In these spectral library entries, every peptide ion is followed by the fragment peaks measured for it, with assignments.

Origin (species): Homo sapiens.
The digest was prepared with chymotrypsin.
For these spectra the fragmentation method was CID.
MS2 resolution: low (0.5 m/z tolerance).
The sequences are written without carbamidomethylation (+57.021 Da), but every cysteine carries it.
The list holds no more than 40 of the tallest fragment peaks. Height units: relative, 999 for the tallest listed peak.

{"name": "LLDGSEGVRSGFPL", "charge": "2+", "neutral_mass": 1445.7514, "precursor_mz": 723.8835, "mz": [229.2,359.2,542.4,599.5,601.6,608.2,608.9,610.0,640.0,644.1,649.1,656.4,657.8,658.4,659.4,662.9,674.4,676.3,705.7,706.4,714.7,771.4,772.4,832.5,839.0,873.4,927.5,961.5,974.5,1071.5,1086.6,1087.6,1088.6,1214.7,1215.7,1216.6,1218.6,1219.6,1220.6,1233.7], "height": [159,57,74,69,75,502,220,55,62,164,362,74,999,630,57,112,46,195,90,48,237,107,79,98,72,76,78,61,82,50,68,186,88,58,297,151,715,213,91,66], "annotation": ["y2","y3-NH3","","","","","","","","","","","","","","","","y6","","","parent-H2O²⁺","b8","","y8","","","b9","y9","","b11","","y11-H2O","y11-H2O isotope","","","","b12","b12 isotope","y12",""]}
Assignment confidence: 99%

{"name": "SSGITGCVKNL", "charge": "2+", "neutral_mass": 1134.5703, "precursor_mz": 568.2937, "mz": [228.3,246.1,317.2,345.2,346.3,374.2,375.2,428.3,446.1,473.3,478.4,481.4,485.0,494.0,494.8,503.0,503.8,542.1,545.7,546.4,550.3,551.0,559.5,560.3,690.3,691.3,744.3,745.2,762.4,763.4,791.4,792.4,793.5,890.5,891.4,892.4,961.5,962.5,1005.5,1006.5], "height": [85,277,251,176,79,351,126,94,151,87,115,260,133,270,90,886,321,211,829,538,214,440,999,498,355,197,99,96,297,122,760,579,84,616,522,109,127,88,183,124], "annotation": ["","y2","y5²⁺ or a4","b4","","y3","y3 isotope","b5-H2O","b5","y4","","y9²⁺","","","","","","","","","","","parent-H2O²⁺","","y6","y6 isotope","b8-H2O","","b8","b8 isotope","y7","","","b9","","","y9","y9 isotope","",""]}
Assignment confidence: 99%